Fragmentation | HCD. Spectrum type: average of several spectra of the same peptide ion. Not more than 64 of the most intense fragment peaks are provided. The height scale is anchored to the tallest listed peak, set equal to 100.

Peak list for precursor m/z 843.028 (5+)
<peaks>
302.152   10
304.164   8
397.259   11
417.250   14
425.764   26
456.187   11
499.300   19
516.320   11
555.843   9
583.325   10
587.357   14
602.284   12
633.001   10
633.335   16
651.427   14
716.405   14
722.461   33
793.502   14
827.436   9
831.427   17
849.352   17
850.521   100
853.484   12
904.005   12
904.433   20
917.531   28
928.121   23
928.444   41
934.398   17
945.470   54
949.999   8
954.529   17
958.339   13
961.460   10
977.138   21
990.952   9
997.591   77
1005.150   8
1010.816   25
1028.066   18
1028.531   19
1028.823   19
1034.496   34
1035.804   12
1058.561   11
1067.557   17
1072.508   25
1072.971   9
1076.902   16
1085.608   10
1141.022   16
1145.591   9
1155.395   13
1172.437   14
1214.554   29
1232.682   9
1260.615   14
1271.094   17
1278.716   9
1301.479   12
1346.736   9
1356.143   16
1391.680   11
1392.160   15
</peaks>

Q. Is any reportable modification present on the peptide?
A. Negative.

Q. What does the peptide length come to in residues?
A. Peptide length = 40 residues.

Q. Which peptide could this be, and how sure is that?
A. GALKPLAAAGFIATFAGLIFHYIGIGPNKEVDDEEEGNHE
Match probability: 0.99
Close rivals: none in contention

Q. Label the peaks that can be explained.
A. 397.26 -> b9²⁺, 417.25 -> b10-NH3²⁺, 425.76 -> b10²⁺, 456.19 -> y4, 499.30 -> b11²⁺, 555.84 -> b12²⁺, 651.43 -> b7, 722.46 -> b8, 793.50 -> b9, 849.35 -> y15²⁺, 850.52 -> b10, 904.43 -> y24³⁺, 928.12 -> y25³⁺, 928.44 -> y25³⁺ isotope, 934.40 -> y17²⁺, 958.34 -> y8, 977.14 -> y26³⁺, 990.95 -> y18²⁺, 997.59 -> b11, 1010.82 -> y27³⁺, 1034.50 -> y28³⁺, 1141.02 -> y20²⁺, 1172.44 -> y10, 1214.55 -> y21²⁺, 1271.09 -> y22²⁺, 1301.48 -> y11, 1356.14 -> y24²⁺, 1391.68 -> y25²⁺, 1392.16 -> y25²⁺ isotope